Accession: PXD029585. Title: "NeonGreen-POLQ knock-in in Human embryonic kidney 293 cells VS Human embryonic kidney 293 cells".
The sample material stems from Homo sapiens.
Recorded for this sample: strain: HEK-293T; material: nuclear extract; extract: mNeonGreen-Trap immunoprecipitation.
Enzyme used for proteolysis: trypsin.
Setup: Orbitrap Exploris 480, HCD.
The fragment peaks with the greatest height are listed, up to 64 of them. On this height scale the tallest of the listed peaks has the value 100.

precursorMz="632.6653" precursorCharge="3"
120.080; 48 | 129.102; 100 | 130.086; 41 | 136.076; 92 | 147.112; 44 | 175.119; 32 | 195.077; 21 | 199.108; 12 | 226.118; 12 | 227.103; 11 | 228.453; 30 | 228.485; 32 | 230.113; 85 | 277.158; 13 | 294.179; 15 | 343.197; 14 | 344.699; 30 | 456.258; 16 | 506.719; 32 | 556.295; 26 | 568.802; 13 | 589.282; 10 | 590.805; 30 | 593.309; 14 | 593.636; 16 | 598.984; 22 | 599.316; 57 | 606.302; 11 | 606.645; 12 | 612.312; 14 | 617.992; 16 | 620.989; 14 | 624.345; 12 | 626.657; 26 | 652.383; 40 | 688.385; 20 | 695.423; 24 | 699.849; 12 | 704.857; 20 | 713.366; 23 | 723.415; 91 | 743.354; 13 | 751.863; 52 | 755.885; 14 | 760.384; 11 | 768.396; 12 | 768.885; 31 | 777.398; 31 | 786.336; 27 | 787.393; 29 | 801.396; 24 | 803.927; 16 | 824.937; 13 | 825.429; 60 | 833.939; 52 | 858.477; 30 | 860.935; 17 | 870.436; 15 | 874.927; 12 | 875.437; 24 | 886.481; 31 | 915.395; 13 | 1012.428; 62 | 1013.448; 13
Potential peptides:
- TQLQLDERSHPPRYR - probable, 90%
Modifications: none | Theoretical neutral mass: 1894.9762 Da | Mass error: -1.1 ppm | Bonds covered: 7 of 14 | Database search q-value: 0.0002 | Protein match: Tricarboxylate transport protein, mitochondrial (SLC25A1, P53007) | Residues: 51-65
What each peak is: y1 = 175.12, y5 = 688.39, y5^2 = 344.70, y9^2 = 599.32, y11^2 = 713.37, y12^2 = 777.40, y13^2 = 833.94, y13^3 = 556.30, y14^3 = 598.98, b2 = 230.11, b3 = 343.20, y9-17^2 = 590.81, y11-17^2 = 704.86, y12-18^2 = 768.40, y12-17^2 = 768.89, y13-18^2 = 824.94, y13-17^2 = 825.43, parent-18^3 = 626.66, immonium Y = 136.08
Probable second peptide in the scan: RVEAPVAYPEGENSHDK [z=3] - y1 = 147.11, b4 = 456.26, b7 = 723.42, y7 = 786.34, b8 = 886.48, y9 = 1012.43